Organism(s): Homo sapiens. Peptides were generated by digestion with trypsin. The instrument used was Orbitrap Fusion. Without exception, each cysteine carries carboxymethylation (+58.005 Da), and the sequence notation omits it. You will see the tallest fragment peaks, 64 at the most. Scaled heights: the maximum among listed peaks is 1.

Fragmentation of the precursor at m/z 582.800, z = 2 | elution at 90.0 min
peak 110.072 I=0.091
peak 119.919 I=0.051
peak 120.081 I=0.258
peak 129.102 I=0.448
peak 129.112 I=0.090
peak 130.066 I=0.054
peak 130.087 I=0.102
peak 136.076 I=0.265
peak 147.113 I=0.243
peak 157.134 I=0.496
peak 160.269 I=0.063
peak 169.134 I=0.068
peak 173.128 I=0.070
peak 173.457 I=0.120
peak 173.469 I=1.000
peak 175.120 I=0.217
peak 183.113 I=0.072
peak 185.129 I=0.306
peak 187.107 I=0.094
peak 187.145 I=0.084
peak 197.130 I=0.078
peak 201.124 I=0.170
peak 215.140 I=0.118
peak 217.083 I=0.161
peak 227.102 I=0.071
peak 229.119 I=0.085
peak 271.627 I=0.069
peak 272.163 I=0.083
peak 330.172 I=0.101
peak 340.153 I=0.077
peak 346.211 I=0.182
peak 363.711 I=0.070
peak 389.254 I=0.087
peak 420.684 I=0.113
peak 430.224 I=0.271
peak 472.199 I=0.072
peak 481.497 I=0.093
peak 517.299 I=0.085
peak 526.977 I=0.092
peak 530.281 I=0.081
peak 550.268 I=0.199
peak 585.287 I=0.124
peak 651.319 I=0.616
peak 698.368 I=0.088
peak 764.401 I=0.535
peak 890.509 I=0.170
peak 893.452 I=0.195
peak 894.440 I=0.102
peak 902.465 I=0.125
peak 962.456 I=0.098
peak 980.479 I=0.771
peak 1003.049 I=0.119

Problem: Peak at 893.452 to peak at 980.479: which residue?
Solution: With a residue mass of 87.032, serine (S) matches the gap of 87.027.

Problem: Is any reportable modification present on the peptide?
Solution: Nope.

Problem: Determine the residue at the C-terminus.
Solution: Arginine, i.e. R.

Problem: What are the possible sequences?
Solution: ALSELTTCLR (high)

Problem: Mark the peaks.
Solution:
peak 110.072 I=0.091 [?]
peak 119.919 I=0.051 [?]
peak 120.081 I=0.258 [?]
peak 129.102 I=0.448 [?]
peak 129.112 I=0.090 [?]
peak 130.066 I=0.054 [?]
peak 130.087 I=0.102 [?]
peak 136.076 I=0.265 [?]
peak 147.113 I=0.243 [?]
peak 157.134 I=0.496 [a2]
peak 160.269 I=0.063 [?]
peak 169.134 I=0.068 [?]
peak 173.128 I=0.070 [?]
peak 173.457 I=0.120 [?]
peak 173.469 I=1.000 [?]
peak 175.120 I=0.217 [y1]
peak 183.113 I=0.072 [?]
peak 185.129 I=0.306 [b2]
peak 187.107 I=0.094 [?]
peak 187.145 I=0.084 [?]
peak 197.130 I=0.078 [?]
peak 201.124 I=0.170 [?]
peak 215.140 I=0.118 [?]
peak 217.083 I=0.161 [?]
peak 227.102 I=0.071 [?]
peak 229.119 I=0.085 [?]
peak 271.627 I=0.069 [?]
peak 272.163 I=0.083 [b3]
peak 330.172 I=0.101 [?]
peak 340.153 I=0.077 [?]
peak 346.211 I=0.182 [?]
peak 363.711 I=0.070 [?]
peak 389.254 I=0.087 [?]
peak 420.684 I=0.113 [?]
peak 430.224 I=0.271 [?]
peak 472.199 I=0.072 [?]
peak 481.497 I=0.093 [?]
peak 517.299 I=0.085 [?]
peak 526.977 I=0.092 [?]
peak 530.281 I=0.081 [?]
peak 550.268 I=0.199 [y4]
peak 585.287 I=0.124 [?]
peak 651.319 I=0.616 [y5]
peak 698.368 I=0.088 [b7-H2O]
peak 764.401 I=0.535 [y6]
peak 890.509 I=0.170 [?]
peak 893.452 I=0.195 [y7]
peak 894.440 I=0.102 [?]
peak 902.465 I=0.125 [?]
peak 962.456 I=0.098 [y8-H2O]
peak 980.479 I=0.771 [y8]
peak 1003.049 I=0.119 [?]

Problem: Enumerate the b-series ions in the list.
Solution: b2 and b3.

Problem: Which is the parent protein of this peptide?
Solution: Stromal interaction molecule 2 (STIM2, Q9P246), residues 419 to 428.

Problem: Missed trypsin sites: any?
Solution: Zero missed sites.

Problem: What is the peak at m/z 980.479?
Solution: m/z 980.479, ion y8, the last 8 residues (SELTTCLR), charge 1+.